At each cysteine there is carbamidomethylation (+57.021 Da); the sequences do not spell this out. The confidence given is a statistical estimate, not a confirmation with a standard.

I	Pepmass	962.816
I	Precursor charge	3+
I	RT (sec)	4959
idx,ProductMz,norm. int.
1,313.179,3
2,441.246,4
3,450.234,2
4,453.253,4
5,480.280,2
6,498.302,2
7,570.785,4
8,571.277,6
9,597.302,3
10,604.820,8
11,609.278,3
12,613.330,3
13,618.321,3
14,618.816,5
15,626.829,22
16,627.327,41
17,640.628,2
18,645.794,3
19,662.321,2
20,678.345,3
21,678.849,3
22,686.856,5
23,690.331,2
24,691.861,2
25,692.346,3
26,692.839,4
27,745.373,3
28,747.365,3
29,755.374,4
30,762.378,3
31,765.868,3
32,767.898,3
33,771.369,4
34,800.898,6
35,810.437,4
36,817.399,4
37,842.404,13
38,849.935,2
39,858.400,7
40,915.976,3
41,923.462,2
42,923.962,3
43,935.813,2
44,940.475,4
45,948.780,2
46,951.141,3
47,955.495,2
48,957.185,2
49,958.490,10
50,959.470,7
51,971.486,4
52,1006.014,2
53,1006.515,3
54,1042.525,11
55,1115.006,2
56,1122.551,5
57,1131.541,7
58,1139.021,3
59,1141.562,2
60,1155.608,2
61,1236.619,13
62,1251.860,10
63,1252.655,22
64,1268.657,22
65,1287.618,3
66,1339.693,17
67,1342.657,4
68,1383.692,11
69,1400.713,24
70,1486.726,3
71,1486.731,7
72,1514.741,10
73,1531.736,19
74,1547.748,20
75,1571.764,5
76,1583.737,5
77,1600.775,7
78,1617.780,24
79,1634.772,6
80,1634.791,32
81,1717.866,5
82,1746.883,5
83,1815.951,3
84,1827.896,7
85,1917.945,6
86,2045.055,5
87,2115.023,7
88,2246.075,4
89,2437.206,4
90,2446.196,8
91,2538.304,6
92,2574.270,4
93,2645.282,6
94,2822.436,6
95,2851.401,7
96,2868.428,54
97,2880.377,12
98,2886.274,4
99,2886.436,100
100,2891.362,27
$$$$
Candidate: QLAQGKPSESNIFM(ox)SPISISSAFAMTK, probability 0.99
Molecular formula: C126H204N32O41S2
Theoretical neutral mass: 2885.4303 Da
Intensity explained: 55%
Measured neutral mass: 2885.426 Da
Residues whose order the peaks leave open: Q1-L2, G5-S8, E9-N11, S21-A22, A24-K27
Assignments:
- 2886.436: parent
- 627.327: b12++
- 1634.791: b15
- 1617.780: b15-NH3
- 1400.713: b13
- 626.829: y12++
- 1252.655: y12
- 1547.748: b14
- 1339.693: y13
- 1236.619: b12-NH3
- 842.404: y8
- 1042.525: y10
- 1383.692: b13-NH3
- 2446.196: y23
- 2115.023: b20-NH3
- 1827.896: b17-NH3
- 2645.282: y25
- 1746.883: y16
- 2045.055: b19
- 618.816: b12-NH3++
- 1122.551: b11-H2O
- 441.246: b4
- 2437.206: b23
- 570.785: b11++
- 755.374: y7
- 2574.270: y24
- 817.399: y15++
- 810.437: b8
- 1287.618: y24++
- 692.346: b13-NH3++
- 765.868: b14-NH3++
- 1486.726: y14
- 597.302: y5
- 618.321: b12-H2O++
- 955.495: y9
- 1155.608: y11
- 691.861: b13-H2O++
- 450.234: y4

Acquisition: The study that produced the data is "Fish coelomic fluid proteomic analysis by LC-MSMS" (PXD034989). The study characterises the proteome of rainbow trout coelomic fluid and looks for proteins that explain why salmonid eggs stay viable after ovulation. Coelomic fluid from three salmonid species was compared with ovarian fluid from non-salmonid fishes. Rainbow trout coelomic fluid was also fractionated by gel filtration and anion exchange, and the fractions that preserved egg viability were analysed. Cleaved with trypsin. Acquisition instrument: timsTOF Pro.